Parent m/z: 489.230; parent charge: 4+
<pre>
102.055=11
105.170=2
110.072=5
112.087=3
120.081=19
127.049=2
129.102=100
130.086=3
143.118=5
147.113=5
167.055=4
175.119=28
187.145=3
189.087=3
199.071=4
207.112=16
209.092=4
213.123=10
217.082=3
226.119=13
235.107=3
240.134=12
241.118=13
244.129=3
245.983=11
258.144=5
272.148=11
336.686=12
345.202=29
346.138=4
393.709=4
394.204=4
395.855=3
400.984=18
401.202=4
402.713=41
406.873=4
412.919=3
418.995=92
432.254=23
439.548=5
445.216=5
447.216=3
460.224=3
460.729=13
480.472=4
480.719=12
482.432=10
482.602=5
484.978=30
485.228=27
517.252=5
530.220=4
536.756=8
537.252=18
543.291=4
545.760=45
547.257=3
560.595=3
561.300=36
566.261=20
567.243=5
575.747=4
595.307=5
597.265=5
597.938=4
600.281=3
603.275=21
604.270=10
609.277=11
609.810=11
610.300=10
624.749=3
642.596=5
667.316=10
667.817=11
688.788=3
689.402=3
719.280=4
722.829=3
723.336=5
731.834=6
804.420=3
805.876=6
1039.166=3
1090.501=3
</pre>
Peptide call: KESFEDKGNN[Deamidated]DKEKER (90%)
Modified residues: deamidation on N10
Molecular formula: C80H128N24O33
Matched intensity: 59%
Cleavages seen: 14 of 15
Stretches of unproven order: K14-E15
Peak identities:
* 102.055 = E immonium
* 112.087 = R-NH3 immonium
* 120.081 = F immonium
* 175.119 = y1
* 189.087 = int ES-CO
* 199.071 = int ES-H2O
* 207.112 = int SF-CO
* 217.082 = int ES
* 235.107 = int SF
* 240.134 = b2-H2O
* 241.118 = b2-NH3
* 244.129 = int DK
* 258.144 = b2
* 272.148 = y4-H2O(2+)
* 336.686 = y5-NH3(2+)
* 345.202 = y5(2+)
* 393.709 = y6-H2O(2+)
* 394.204 = y6-NH3(2+)
* 402.713 = y6(2+)
* 406.873 = y10(3+)
* 432.254 = y3
* 445.216 = y11(3+)
* 460.224 = y7(2+)
* 484.978 = p-NH3(4+)
* 485.228 = p-NH3(4+) iso1
* 517.252 = y8(2+)
* 536.756 = y9-H2O(2+)
* 537.252 = y13(3+)
* 543.291 = y4-H2O
* 545.760 = y9(2+)
* 561.300 = y4
* 566.261 = y14(3+)
* 567.243 = b10-NH3(2+)
* 575.747 = b10(2+)
* 603.275 = b5-H2O
* 604.270 = b5-NH3
* 609.277 = y15(3+)
* 609.810 = y10(2+)
* 624.749 = b11-NH3(2+)
* 667.316 = y11(2+)
* 667.817 = y11(2+) iso1
* 689.402 = y5
* 719.280 = b6-NH3
* 722.829 = y12-H2O(2+)
* 723.336 = y12-NH3(2+)
* 731.834 = y12(2+)
* 804.420 = y6
* 1090.501 = y9

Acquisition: Species of origin: Homo sapiens. Sample details: material: ejaculated spermatozoa. The enzyme used for digestion was trypsin. Fragmentation: HCD.